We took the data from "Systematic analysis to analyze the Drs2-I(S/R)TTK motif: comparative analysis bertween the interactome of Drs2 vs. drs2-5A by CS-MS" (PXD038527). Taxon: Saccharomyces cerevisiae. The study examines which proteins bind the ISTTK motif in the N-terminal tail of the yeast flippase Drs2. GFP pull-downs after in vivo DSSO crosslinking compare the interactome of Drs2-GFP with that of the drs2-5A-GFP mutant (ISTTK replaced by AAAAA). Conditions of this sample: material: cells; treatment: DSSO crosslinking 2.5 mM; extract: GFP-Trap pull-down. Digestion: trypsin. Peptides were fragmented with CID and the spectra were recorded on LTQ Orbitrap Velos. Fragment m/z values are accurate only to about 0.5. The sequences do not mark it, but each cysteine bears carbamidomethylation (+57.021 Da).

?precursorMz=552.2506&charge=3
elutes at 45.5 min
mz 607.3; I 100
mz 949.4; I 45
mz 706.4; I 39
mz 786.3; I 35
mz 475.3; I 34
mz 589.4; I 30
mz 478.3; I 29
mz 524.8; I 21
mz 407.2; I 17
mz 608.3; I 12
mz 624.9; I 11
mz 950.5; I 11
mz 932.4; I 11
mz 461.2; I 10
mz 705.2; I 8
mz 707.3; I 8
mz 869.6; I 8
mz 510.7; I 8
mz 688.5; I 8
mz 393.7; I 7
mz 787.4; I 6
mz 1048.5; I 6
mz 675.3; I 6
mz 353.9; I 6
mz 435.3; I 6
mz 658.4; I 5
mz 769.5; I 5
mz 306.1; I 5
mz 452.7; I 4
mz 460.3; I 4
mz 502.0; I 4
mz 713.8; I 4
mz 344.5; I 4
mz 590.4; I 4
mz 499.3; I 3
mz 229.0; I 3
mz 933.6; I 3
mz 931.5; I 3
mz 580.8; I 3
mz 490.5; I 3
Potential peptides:
1. LDDEANQYVEATMR	confident
Modified residues: none | Calculated mass: 1653.7305 Da | Bonds covered: 8 of 13 | Protein match: Phospholipid-transporting ATPase DRS2 (DRS2, P39524) | Position in protein: 731-744 | Species: Saccharomyces cerevisiae | Precursor neutral mass: 1653.730 Da
Identified fragments: {"b2": 229.0, "y2": 306.1, "y6^2": 353.9, "b7^2": 393.7, "y3": 407.2, "y7^2": 435.3, "y4-H2O": 460.3, "y4-NH3": 461.2, "b8^2": 475.3, "y4": 478.3, "y8^2": 499.3, "b9^2": 524.8, "b10^2": 589.4, "y5": 607.3, "y5+i": 608.3, "b11^2": 624.9, "b6": 658.4, "b12^2": 675.3, "y6-H2O": 688.5, "y12-H2O^2 or y12-NH3^2": 705.2, "y6": 706.4, "y6+i": 707.3, "y12^2": 713.8, "b7": 786.3, "b7+i": 787.4, "y7": 869.6, "b8-H2O": 931.5, "b8-NH3": 932.4, "b8-NH3+i": 933.6, "b8": 949.4, "b8+i": 950.5, "b9": 1048.5}